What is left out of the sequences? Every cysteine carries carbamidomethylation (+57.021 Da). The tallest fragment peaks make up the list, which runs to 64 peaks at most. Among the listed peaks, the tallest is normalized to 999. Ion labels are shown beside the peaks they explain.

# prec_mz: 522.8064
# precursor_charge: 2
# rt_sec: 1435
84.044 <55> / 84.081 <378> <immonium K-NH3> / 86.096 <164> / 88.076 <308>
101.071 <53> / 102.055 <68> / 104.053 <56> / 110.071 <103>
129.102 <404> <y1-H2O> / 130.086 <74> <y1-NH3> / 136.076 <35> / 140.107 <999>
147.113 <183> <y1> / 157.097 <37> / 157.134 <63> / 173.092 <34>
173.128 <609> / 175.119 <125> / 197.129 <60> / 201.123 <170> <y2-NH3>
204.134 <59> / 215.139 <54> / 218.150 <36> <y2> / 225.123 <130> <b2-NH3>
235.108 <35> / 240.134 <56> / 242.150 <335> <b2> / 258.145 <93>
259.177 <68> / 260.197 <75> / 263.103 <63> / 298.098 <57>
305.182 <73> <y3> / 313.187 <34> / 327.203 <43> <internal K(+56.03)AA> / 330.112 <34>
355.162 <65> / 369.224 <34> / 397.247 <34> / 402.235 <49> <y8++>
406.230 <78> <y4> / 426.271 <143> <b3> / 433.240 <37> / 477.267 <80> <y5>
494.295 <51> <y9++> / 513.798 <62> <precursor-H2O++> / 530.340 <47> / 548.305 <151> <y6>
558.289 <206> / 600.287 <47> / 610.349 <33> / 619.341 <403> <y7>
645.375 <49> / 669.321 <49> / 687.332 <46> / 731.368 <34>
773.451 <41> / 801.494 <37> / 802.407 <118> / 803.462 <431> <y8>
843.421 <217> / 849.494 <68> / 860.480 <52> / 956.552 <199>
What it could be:
#1 GK(+56.03)K(+56.03)AAATSAK | good
PTMs: propionylation on K2 and propionylation on K3
Chemical formula: C45H81N13O15
Error: +0.7 ppm
Explained intensity: 40%
Backbone bonds with an ion: 9 of 9
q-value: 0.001
From protein: Nucleolin (NCL, P19338)
Precursor neutral mass: 1043.598 Da

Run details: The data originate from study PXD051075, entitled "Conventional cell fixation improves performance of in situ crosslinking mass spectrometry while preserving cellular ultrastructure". Species in the dataset: Escherichia coli and Homo sapiens. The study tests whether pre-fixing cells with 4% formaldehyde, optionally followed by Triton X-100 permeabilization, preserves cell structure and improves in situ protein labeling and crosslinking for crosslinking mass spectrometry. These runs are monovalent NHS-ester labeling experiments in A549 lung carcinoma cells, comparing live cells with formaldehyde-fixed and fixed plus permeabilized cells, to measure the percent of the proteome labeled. Conditions of this sample: strain: A549; material: cells; treatment: 4% formaldehyde fixation; dose: 1 mM labeling reagent; time: 30 min labeling; medium: Ham's F-12K with 10% FBS. Proteins were digested with trypsin. Mass spectrometer Orbitrap Eclipse, fragmentation HCD.